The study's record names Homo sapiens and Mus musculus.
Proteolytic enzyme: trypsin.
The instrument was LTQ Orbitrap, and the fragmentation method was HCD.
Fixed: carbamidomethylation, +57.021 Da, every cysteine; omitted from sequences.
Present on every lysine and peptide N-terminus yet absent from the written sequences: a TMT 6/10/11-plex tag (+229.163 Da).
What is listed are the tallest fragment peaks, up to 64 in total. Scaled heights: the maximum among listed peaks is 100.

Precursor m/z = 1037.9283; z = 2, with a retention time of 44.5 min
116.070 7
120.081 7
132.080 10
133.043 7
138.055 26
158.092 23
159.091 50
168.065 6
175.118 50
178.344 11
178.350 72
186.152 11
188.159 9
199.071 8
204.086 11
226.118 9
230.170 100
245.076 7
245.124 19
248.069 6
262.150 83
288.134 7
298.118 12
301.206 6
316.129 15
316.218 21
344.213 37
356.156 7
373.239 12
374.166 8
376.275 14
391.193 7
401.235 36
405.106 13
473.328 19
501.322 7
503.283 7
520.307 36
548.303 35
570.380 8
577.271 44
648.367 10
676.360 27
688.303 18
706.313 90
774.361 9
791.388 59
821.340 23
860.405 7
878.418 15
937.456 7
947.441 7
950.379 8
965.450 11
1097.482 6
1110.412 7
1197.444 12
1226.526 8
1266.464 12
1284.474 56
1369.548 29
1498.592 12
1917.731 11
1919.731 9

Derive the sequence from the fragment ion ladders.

The uncharged mass of the precursor at m/z 1037.9283 (2+) is 2073.842 Da.

y series (read from the C-terminus; start 19.018, water plus a proton):
y1 175.118: +156.100 = R
y2 262.150: +87.032 = S
y3 391.193: +129.043 = E
y4 577.271: +186.078 = W
y5 706.313: +129.042 = E
y6 821.340: +115.027 = D
y7 950.379: +129.039 = E
y8 1110.412: +160.033 = C(+57.02)
y9 1197.444: +87.032 = S
y10 1284.474: +87.030 = S
MH+ minus the last y ion: 790.38 = an unread stretch

In the b series, reading runs from the N-terminus and begins at a proton (1.007):
b1 344.213: +343.206 = N with the terminal +229.16
b2 401.235: +57.022 = G
b3 548.303: +147.068 = F
b4 676.360: +128.057 = Q
b5 791.388: +115.028 = D
b6 878.418: +87.030 = S
b7 965.450: +87.032 = S
b ion 1369.548: +404.098 = an unread stretch
b ion 1498.592: +129.044 = E

The peptide comes out as NGFQDSSCEDEWESR, calculated mass 2073.854 Da.

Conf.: near certain, 99%
Peak assignments:
120.081,immonium F
133.043,immonium C(cam)
158.092,y(1)-17
159.091,immonium W
175.118,y(1)
230.170,cleaved tag
245.076,int(ED)
245.124,y(2)-17
248.069,int(SC)
262.150,y(2)
288.134,int(EW-28)
298.118,int(EW-18)
316.129,int(EW)
316.218,a(1)
344.213,b(1)
373.239,a(2)
374.166,y(3)-17
391.193,y(3)
401.235,b(2)
405.106,int(CED)
520.307,a(3)
548.303,b(3)
577.271,y(4)
648.367,a(4)
676.360,b(4)
688.303,y(5)-18
706.313,y(5)
774.361,b(5)-17
791.388,b(5)
821.340,y(6)
860.405,b(6)-18
878.418,b(6)
937.456,a(7)
947.441,b(7)-18
950.379,y(7)
965.450,b(7)
1110.412,y(8)
1197.444,y(9)
1266.464,y(10)-18
1284.474,y(10)
1369.548,b(10)
1498.592,b(11)